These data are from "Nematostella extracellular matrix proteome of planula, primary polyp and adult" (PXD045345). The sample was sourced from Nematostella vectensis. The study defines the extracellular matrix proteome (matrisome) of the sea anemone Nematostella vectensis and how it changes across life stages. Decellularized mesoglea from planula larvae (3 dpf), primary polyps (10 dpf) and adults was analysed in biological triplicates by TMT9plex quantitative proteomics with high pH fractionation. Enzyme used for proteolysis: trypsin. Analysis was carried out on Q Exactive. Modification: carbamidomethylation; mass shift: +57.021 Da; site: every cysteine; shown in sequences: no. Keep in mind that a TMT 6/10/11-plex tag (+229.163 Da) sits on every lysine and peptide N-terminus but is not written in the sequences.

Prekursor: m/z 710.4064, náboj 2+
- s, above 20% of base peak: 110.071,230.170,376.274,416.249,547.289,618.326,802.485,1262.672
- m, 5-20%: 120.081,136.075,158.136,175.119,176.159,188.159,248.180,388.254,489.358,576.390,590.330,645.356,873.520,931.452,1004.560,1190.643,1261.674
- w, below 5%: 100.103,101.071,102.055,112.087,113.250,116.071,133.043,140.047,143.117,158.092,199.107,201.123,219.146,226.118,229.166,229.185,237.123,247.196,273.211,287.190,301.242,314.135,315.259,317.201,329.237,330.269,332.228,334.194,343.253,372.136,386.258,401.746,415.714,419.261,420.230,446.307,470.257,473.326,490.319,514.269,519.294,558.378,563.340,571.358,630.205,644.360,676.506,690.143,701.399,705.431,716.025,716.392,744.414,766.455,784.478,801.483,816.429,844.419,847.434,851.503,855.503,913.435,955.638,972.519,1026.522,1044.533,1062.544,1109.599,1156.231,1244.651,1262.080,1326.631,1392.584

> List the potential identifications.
{"WMAPESLK": "99%"}

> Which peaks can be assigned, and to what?
y_1 376.27
y_2 489.36
y_3 576.39
y_4 705.43
y_5 802.49
y_5²⁺ 401.75
y_6 873.52
y_7 1004.56
b_1 416.25
b_2 547.29
b_3 618.33
b_5 844.42
b_6 931.45
b_7 1044.53
y_3-H2O 558.38
y_5-H2O 784.48
y_6-H2O 855.50
b_6-H2O 913.44
b_7-H2O 1026.52
a_1 388.25
a_2 519.29
a_3 590.33
a_5 816.43
p-H2O²⁺ 701.40
internal SL 201.12
internal PES 314.14
immonium E 102.06
intact tag 230.17

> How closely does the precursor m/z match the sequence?
By calculation the m/z is 710.4072, which means an error of -1.1 ppm.

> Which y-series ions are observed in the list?
y1, y2, y3, y4, y5, y6 and y7.

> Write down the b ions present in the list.
b1, b2, b3, b5, b6 and b7.

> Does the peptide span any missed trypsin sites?
No missed sites.